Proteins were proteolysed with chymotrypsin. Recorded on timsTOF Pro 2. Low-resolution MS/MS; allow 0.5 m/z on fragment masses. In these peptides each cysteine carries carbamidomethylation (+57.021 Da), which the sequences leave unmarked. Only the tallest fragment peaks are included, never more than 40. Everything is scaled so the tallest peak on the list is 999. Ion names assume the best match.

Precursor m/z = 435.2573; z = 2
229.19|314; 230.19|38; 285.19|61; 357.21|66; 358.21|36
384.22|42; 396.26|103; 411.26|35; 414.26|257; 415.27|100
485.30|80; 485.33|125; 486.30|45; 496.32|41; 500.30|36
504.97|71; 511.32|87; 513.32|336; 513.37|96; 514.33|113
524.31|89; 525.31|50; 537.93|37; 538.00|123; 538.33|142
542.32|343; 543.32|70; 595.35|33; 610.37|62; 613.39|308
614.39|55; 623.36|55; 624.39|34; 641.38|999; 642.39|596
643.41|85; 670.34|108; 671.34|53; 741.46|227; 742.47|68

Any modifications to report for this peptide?
Negative.

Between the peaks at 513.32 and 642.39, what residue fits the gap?
Delta = 129.07; match: glutamate (E) (residue mass 129.04).

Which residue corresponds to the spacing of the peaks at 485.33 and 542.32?
Delta = 56.99; match: glycine (G) (residue mass 57.02).

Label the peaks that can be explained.
y2 (229.19); b4 (357.21); b5 (485.33); b5 13C (486.30); y5-NH3 (496.32); y5 (513.32); b6-H2O (524.31); b6 (542.32); b6 13C (543.32); b7-H2O (623.36); b7 (641.38); y6 (642.39); y6 13C (643.41); y7 (741.46); y7 13C (742.47)

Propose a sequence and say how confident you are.
GAVEKGVPL, 90% or DLQVGKPL, 5%
Different peptides fit this precursor.

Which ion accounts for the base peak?
The signal at m/z 641.38 corresponds to b7, namely the first 7 residues (GAVEKGV), charge 1+.

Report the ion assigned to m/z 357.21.
m/z 357.21, ion b4, the first 4 residues (GAVE), charge 1+.